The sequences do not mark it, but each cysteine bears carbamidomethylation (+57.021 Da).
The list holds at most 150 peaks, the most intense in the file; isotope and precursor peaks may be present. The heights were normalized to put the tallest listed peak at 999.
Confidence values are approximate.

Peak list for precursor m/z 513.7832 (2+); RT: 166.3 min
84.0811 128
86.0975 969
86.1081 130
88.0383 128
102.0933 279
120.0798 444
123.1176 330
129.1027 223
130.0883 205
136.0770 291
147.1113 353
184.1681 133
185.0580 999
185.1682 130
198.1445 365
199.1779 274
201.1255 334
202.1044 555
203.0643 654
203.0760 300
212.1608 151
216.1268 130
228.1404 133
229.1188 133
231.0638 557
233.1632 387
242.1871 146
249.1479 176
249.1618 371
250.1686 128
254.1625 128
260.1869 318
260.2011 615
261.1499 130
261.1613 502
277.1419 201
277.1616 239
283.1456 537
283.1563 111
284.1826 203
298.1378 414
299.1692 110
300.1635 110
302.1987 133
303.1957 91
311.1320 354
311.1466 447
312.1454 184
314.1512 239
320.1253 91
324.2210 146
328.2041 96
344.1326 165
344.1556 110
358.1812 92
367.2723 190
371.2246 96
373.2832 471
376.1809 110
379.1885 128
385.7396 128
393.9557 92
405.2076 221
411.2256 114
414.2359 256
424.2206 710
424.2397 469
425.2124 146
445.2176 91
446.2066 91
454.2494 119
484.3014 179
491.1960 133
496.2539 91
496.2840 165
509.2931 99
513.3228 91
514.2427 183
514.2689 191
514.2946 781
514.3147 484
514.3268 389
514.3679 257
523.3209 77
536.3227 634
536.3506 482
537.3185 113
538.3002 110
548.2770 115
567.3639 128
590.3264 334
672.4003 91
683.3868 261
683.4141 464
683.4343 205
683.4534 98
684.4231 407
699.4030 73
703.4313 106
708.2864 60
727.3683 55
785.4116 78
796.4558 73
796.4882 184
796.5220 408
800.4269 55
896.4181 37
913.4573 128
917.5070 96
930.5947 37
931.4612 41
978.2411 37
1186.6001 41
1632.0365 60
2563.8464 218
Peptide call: DDLFYIIK
Confidence: high, 99%
Mods: none; Calculated mass: 1025.5433 Da; Precursor error: +8.3 ppm; Intensity explained: 29%; Backbone bonds with an ion: 6 of 7; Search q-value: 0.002; Observed mass: 1025.552 Da
Fragment ions:
84.0811: imm(K-NH3)
86.0975: imm(L/I)
88.0383: a1
120.0798: imm(F)
129.1027: y1-H2O
130.0883: y1-NH3
136.0770: imm(Y)
147.1113: y1
203.0643: a2
231.0638: b2
242.1871: y2-H2O
260.2011: y2
344.1556: b3
373.2832: y3
424.2206: internal LFY
491.1960: b4
536.3506: y4
537.3185: internal LFYI
683.4141: y5
684.4231: y5 13C
796.4882: y6

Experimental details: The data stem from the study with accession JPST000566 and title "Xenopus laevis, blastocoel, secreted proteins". The sample under study is from Xenopus laevis. Protease for the digest: trypsin.